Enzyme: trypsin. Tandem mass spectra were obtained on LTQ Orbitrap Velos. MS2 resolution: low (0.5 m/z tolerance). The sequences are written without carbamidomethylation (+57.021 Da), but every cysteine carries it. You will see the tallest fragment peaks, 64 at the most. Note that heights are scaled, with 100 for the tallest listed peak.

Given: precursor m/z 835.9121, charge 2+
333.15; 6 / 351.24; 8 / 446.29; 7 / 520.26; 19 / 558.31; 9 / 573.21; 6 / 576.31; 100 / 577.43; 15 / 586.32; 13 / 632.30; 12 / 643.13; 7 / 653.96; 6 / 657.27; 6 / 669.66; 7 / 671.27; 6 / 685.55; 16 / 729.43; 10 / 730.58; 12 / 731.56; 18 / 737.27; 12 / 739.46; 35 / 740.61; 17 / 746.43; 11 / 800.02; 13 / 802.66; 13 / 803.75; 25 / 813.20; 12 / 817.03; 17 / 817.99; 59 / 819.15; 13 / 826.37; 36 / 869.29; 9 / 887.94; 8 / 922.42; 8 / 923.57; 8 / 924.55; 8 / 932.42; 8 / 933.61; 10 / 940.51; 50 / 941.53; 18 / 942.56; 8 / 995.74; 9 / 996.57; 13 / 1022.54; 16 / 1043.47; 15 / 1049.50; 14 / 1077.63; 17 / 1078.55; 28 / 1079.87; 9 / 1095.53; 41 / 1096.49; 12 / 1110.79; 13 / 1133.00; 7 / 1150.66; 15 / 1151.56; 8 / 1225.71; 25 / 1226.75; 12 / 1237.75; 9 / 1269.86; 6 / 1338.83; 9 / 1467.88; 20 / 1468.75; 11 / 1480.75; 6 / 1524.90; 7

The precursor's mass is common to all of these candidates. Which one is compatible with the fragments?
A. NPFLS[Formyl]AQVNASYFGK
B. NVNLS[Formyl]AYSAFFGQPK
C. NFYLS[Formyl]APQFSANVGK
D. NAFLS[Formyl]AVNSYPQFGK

D
Count of matched b and y ions: 5 for A, 5 for B, 3 for C and 18 for D.

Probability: 90%
Matched peaks: 333.15: b(3), 351.24: y(3), 446.29: b(4), 520.26: y(9)²⁺, 558.31: y(5)-H2O, 576.31: y(5), 577.43: y(5) iso1, 632.30: b(6), 731.56: b(7), 739.46: y(6), 740.61: y(6) iso1, 826.37: y(7), 922.42: y(8)-H2O, 932.42: b(9), 940.51: y(8), 941.53: y(8) iso1, 1022.54: y(9)-NH3, 1077.63: b(10)-H2O, 1078.55: b(10)-NH3, 1095.53: b(10), 1096.49: b(10) iso1, 1110.79: y(10), 1225.71: y(11), 1226.75: y(11) iso1, 1338.83: y(12), 1467.88: b(13) or y(13)-H2O, 1524.90: b(14)